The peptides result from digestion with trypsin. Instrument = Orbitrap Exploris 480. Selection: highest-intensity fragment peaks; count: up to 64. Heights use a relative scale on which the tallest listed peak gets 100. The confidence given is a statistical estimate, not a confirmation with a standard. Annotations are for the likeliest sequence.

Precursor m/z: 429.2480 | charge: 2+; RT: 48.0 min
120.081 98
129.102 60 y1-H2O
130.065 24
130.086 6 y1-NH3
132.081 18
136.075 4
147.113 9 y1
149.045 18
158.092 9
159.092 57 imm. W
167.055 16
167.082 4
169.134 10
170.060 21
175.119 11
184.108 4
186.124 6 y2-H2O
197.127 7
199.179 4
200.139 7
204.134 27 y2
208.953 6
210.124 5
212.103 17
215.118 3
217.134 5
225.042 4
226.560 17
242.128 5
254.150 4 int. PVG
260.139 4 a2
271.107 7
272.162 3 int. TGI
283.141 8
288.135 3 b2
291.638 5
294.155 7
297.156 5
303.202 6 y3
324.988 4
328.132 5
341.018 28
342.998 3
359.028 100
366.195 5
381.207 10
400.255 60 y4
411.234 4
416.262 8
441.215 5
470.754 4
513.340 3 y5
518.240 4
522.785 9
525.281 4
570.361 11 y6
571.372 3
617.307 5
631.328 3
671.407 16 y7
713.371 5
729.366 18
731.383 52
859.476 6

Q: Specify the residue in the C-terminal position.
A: It is lysine (K).

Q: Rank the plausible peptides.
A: WTGIPVGK
Certainty: 99%

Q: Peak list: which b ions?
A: b2.

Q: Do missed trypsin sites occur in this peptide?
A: No missed cleavages.

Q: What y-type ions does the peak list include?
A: y1, y2, y3, y4, y5, y6 and y7.